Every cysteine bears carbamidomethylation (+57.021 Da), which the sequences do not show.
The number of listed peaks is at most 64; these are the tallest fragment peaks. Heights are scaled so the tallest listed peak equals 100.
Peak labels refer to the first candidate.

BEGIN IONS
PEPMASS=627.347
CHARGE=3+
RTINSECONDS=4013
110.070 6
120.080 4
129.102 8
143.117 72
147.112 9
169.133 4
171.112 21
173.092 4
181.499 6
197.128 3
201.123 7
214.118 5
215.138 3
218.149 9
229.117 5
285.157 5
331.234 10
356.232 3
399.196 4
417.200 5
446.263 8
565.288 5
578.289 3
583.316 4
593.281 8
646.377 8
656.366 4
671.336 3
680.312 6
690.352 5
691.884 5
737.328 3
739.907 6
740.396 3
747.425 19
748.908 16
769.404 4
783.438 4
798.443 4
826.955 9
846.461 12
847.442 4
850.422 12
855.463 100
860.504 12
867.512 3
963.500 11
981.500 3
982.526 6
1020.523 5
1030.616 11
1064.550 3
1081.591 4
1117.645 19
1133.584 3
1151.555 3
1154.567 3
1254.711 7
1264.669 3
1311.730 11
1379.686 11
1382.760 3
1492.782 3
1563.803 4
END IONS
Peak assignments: 110.070: imm H, 129.102: y1-H2O, 143.117: a2, 147.112: y1, 171.112: b2, 197.128: int. IT-H2O, 201.123: y2-NH3, 214.118: int. VN, 215.138: int. IT, 218.149: y2, 229.117: int. ID, 285.157: b4, 331.234: y3, 417.200: b10-NH3^2, 446.263: y4, 646.377: y6, 656.366: y13^2, 691.884: y14^2, 739.907: y15-H2O^2, 740.396: y15-NH3^2, 747.425: y7, 748.908: y15^2, 798.443: y16^2, 826.955: y17^2, 846.461: y18-H2O^2, 850.422: b10, 855.463: y18^2, 860.504: y8, 1020.523: b12, 1030.616: y10, 1117.645: y11, 1254.711: y12, 1311.730: y13, 1382.760: y14
Sequence: AVGGVNAGHSGLITSIDLAK, 0.99
Modifications: none
Monoisotopic mass: 1879.0163 Da
Explained intensity: 77%
Bond coverage: 16 of 19
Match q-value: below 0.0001
Species: Toxoplasma gondii
Precursor neutral mass: 1879.019 Da
Residues the ladder does not order: A1-V2, G11-L12, S15-I16

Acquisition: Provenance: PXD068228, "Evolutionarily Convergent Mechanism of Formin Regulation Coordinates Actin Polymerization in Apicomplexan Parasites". The origin of the sample is Toxoplasma gondii ME49. The sample: strain: ME49; extract: in-gel tryptic digest. The protease here was trypsin. MS/MS acquired on Orbitrap Eclipse.